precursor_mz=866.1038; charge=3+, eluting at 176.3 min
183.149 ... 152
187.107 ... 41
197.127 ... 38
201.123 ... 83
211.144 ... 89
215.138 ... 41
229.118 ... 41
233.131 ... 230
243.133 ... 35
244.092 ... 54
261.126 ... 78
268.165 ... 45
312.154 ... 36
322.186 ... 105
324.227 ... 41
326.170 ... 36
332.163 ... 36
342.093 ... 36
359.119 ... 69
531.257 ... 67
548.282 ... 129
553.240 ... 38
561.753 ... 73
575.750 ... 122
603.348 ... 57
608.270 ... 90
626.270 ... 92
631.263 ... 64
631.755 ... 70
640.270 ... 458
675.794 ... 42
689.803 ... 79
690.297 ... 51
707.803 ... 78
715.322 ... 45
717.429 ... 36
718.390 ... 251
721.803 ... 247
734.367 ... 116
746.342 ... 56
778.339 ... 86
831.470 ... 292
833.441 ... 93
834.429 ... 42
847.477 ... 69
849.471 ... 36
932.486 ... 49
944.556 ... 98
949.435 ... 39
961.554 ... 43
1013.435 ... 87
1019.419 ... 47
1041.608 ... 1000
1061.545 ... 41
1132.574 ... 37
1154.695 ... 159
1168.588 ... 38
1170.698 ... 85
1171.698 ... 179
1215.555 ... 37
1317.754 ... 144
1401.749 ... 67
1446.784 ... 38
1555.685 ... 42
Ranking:
1) M[+15.9949]IADDHSLNHEYLPILGLPEFR (confidence 99%)
Mods: oxidation on M1; Formula: C117H178N30O35S; Precursor error: +4.0 ppm; Backbone bonds with an ion: 12 of 21; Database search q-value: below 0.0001; Protein match: Aspartate aminotransferase (got1, Q7ZUW8); Protein positions: 57-78; Protein's organism: Danio rerio; Precursor neutral mass: 2595.290 Da; Order taken from the database: M1-I2, D4-N9, G17-L18, P19-E20, F21-R22
Peak identities: 183.149 int(LP-CO), 197.127 b2-CH4SO, 201.123 int(SL), 211.144 int(LP), 233.131 a2, 261.126 b2, 268.165 b3-CH4SO, 322.186 y2, 324.227 int(LPI), 332.163 b3, 531.257 y4-NH3, 548.282 y4, 575.750 b10++, 631.263 b11-H2O++, 631.755 b11-NH3++, 640.270 b11++, 718.390 y6, 721.803 b12++, 778.339 b13++, 831.470 y7, 944.556 y8, 949.435 b9-CH4SO, 1013.435 b9, 1041.608 y9, 1154.695 y10, 1168.588 y20++, 1317.754 y11, 1446.784 y12, 1555.685 b13

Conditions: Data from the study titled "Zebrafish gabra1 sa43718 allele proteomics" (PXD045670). Taxonomy: Danio rerio. Recorded for this sample: material: whole brain homogenate. Protease for the digest: trypsin. For these measurements the instrument was Q Exactive.